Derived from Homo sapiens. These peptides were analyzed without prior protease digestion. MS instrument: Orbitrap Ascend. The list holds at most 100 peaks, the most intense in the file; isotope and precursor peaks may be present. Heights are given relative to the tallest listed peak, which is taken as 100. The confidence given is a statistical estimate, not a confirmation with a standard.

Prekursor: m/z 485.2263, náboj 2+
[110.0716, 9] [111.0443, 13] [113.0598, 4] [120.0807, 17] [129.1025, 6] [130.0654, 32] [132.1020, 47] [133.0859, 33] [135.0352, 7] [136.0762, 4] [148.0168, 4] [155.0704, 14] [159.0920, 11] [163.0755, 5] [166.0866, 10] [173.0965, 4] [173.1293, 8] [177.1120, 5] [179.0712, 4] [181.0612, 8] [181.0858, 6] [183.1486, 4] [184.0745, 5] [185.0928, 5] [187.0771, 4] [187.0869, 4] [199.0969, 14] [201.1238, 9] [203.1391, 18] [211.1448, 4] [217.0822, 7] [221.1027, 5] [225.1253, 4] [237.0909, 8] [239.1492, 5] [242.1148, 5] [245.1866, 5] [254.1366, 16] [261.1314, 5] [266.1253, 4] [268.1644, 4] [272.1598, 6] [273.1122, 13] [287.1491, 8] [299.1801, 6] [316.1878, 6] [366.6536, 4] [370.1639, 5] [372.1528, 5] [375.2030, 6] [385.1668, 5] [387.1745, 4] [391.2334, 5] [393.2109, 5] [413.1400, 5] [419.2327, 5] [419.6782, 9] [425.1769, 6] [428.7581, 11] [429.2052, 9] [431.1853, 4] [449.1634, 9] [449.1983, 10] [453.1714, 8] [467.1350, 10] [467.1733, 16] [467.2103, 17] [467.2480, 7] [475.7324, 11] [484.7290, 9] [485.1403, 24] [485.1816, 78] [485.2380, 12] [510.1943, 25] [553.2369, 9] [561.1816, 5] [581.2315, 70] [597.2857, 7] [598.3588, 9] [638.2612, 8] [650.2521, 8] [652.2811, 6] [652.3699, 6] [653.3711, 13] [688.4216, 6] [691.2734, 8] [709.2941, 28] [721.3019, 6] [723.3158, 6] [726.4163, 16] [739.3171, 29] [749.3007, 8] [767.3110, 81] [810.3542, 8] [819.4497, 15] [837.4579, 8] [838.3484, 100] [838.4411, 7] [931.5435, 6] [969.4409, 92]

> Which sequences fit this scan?
DAEHGAWAL
How sure: confident, 99%
Could also be: none found

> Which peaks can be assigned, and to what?
110.0716 Imm-H, 132.1020 y1+, 159.0920 Imm-W, 203.1391 y2+, 266.1253 HGA internal, 419.6782 b8++, 425.1769 a4+, 453.1714 b4+, 510.1943 b5+, 553.2369 a6+, 581.2315 b6+, 739.3171 a7+, 749.3007 b7-H2O+, 767.3110 b7+, 810.3542 a8+, 838.3484 b8+, 969.4409 precursor+